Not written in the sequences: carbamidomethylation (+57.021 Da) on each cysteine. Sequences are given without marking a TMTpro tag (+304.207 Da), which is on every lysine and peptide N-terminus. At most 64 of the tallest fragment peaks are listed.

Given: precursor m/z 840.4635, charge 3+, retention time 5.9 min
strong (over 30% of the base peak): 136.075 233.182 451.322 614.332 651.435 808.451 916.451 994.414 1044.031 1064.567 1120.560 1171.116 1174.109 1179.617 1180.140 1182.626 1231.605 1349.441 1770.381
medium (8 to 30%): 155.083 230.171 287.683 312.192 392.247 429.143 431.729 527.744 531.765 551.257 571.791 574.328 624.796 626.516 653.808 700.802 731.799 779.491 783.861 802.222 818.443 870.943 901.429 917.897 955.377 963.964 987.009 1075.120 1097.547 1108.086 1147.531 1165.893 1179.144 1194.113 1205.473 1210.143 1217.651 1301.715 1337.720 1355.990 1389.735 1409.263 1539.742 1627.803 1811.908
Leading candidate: SHENEAEALRGEIQSLK - good
Molecular formula: C95[13C]14H181N27[15N]4O36
Calculated mass: 2518.3637 Da
Cleavages seen: 7 of 16
Source protein: Unconventional myosin-Va (MYO5A, Q9Y4I1)
Residues: 1359-1375
Annotated peaks: b1 392.247; y1 451.322; b7++ 551.257; y3 651.435; y4 779.491; b13++ 870.943; b5 901.429; y16++ 1064.567; b12 1627.803

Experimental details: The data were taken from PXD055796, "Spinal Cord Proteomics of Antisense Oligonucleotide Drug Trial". The sample was sourced from Homo sapiens. Experimental condition: run type: fraction series; material: spinal cord tissue; extract: high-pH reversed-phase peptide fraction; fraction: 62. The peptides result from digestion with trypsin. Spectra were recorded on Orbitrap Astral using HCD fragmentation.